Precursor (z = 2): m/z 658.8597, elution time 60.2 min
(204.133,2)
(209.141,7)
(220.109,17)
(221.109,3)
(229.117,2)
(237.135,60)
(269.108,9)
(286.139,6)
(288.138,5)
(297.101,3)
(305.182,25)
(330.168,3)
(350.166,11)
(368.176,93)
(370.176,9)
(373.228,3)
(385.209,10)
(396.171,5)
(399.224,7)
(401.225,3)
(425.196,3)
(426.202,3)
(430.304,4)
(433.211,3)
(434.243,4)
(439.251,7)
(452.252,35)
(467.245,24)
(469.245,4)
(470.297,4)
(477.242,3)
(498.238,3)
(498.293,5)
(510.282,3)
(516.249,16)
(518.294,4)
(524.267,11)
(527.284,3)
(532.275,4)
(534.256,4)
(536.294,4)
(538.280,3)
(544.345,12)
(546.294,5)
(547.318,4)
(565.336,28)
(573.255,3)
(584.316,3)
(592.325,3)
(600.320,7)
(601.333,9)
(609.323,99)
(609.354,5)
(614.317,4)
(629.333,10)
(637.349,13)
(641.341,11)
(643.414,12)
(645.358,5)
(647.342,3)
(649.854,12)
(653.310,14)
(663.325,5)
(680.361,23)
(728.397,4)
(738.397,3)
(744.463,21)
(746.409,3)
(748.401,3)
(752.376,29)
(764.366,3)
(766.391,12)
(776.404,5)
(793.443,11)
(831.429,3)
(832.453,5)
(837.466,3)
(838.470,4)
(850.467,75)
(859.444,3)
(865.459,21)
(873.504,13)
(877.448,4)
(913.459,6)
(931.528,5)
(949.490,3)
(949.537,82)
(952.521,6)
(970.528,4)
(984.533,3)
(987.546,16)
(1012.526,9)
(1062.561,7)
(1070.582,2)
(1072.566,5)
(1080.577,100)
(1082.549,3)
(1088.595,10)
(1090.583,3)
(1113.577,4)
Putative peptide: VHMVGIDIFTGK
ID confidence: almost certain
Alternative assignments: -
Modifications: none
Chemical formula: C60H97N15O16S
Explained intensity: 72%
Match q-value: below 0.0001
Order not fixed by the main ion series: G11-K12
Peak annotations: 1080.577: y10+; 609.323: y11++; 368.176: b3+; 949.537: y9+; 850.467: y8+; 237.135: b2+; 452.252: y4+; 752.376: b7+; 565.336: y5+; 305.182: y3+; 467.245: b4+; 680.361: y6+; 865.459: b8+; 637.349: b6+; 649.854: p-H2O++; 793.443: y7+; 350.166: b3-H2O+; 524.267: b5+; 385.209: int. VGID; 1012.526: b9+; 269.108: int. HM; 439.251: a4+; 1062.561: y10-H2O+; 600.320: y11-H2O++; 209.141: a2+; 399.224: int. GIDI; 286.139: int. GID; 832.453: y8-H2O+; 609.354: a6+; 288.138: int. MVG; 931.528: y9-H2O+; 434.243: y4-H2O+; 532.275: y10-NH3++; 1113.577: b10+; 547.318: y5-H2O+; 837.466: a8+; 401.225: int. MVGI; 425.196: int. HMVG; 984.533: a9+; 229.117: int. ID; 204.133: y2+

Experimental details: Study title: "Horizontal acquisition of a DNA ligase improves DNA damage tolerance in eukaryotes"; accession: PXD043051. Species sampled: Adineta vaga. Experimental condition: material: whole animal soluble protein extract. Proteins were digested with trypsin. MS used: timsTOF Pro.